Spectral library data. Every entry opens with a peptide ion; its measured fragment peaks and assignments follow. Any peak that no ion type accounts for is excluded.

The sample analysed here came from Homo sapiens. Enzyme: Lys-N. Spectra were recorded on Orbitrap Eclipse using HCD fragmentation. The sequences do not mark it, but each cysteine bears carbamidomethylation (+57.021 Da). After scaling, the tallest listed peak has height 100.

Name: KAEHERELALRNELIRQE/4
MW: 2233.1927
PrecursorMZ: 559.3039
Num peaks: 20
183.112 1 b2-NH3
200.140 1 b2
432.215 1 y3
527.291 2 y4-H2O
545.302 3 y4
547.310 4 y13^3+
555.048 54 precursor-NH3^4+
555.297 45 precursor-NH3^4+ isotope
590.327 4 y14^3+
621.346 2 y10^2+
636.011 16 y15^3+
653.693 1 b16^3+
658.386 3 y5
677.893 3 y11^2+
679.027 29 y16^3+
702.705 100 y17^3+
742.417 2 y12^2+
787.435 1 y6
876.479 1 y14-NH3^2+
901.474 2 y7
Assignment confidence: very high, 99%

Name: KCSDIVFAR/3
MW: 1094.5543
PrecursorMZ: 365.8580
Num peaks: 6
120.081 68 immonium F
175.118 44 y1
246.153 35 y2
393.227 100 y3
491.189 62 b4
604.266 40 b5
Assignment confidence: very high, 99%